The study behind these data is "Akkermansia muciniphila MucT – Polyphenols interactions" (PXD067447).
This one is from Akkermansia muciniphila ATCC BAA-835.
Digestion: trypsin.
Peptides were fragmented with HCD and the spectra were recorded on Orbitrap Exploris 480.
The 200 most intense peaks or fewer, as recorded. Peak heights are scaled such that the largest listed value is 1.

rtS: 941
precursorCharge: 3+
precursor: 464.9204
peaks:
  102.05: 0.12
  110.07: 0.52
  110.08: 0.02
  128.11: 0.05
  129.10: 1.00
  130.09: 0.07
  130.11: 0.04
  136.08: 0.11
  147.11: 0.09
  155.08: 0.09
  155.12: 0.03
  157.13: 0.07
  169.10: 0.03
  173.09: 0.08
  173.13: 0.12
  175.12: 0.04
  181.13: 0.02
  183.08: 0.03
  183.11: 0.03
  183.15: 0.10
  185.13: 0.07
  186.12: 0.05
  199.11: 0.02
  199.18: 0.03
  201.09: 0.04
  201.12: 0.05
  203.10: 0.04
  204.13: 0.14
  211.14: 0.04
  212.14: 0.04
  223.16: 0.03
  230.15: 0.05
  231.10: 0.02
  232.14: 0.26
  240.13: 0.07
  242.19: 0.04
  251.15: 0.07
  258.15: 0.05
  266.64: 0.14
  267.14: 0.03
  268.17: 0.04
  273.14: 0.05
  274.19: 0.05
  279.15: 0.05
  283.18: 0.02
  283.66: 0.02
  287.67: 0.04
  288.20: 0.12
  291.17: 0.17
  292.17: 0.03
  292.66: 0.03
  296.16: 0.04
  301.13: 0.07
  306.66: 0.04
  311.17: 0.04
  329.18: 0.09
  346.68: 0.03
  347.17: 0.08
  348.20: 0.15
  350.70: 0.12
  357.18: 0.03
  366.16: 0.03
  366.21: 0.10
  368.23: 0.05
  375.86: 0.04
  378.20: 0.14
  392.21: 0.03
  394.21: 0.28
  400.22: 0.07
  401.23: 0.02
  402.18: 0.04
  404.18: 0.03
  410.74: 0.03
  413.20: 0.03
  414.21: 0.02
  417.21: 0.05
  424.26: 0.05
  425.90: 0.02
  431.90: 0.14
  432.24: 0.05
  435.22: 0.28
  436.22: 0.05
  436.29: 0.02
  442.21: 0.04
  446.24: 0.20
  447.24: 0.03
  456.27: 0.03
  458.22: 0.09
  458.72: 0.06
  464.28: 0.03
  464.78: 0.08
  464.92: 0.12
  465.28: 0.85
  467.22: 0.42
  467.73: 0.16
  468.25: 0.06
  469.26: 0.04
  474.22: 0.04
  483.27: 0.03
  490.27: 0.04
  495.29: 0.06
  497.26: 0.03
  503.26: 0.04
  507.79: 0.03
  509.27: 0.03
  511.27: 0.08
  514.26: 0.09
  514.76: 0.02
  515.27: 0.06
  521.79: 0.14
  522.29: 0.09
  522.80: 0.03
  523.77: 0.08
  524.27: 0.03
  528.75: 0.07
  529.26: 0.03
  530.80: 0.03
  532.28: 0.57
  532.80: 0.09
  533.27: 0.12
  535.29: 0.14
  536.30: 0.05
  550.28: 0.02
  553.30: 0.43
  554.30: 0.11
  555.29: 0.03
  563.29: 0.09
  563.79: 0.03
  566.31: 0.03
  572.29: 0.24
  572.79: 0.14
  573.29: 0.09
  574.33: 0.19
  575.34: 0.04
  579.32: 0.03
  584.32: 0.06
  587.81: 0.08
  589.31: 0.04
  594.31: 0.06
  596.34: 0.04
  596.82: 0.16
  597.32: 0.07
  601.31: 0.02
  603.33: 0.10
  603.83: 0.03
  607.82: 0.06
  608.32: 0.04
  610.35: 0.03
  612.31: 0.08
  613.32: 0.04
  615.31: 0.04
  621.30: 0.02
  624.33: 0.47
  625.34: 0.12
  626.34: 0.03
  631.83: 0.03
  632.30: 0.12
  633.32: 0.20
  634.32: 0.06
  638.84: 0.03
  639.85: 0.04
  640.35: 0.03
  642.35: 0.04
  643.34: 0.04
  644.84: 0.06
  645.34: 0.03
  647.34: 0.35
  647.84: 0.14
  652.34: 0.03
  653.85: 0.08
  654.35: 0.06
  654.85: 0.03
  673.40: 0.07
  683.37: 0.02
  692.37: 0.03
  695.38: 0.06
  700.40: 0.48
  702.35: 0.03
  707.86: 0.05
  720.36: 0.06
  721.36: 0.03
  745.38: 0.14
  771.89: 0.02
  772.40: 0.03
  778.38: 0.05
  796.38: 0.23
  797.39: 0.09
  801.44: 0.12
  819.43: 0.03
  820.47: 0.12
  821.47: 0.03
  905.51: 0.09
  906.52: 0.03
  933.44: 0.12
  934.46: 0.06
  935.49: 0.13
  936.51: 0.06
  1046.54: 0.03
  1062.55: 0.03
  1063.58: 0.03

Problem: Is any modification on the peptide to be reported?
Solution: Negative.

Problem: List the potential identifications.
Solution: VTEKDFVKVDGR
Estimated confidence: high, 99%

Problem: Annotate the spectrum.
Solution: E immonium 102.05; a2 173.13; y1 175.12; b2-H2O 183.11; b2 201.12; y2 232.14; y5-NH3++ 279.15; y5++ 287.67; y3 347.17; y7++ 410.74; y11+++ 431.90; y11+++ 13C 432.24; y4 446.24; y4 13C 447.24; prec+++ 464.92; y8++ 468.25; y5 574.33; y5 13C 575.34; y10-H2O++ 587.81; y10++ 596.82; y10++ 13C 597.32; b11-NH3++ 601.31; y11-NH3++ 638.84; y11++ 647.34; y11++ 13C 647.84; y6 673.40; b6-H2O 702.35; b6 720.36; b6 13C 721.36; b7 819.43; y7 820.47; y7 13C 821.47; y8 935.49; y9 1063.58
Probable co-eluting peptide: EAIKEAAPLHYTPGSSGK (4+, m/z 464.74): y1 147.11; b2 201.09; y2 204.13; y3 291.17; y4 378.20; y5 435.22; y6 532.28; y7 633.32; b6 642.35; y8 796.38; y9 933.44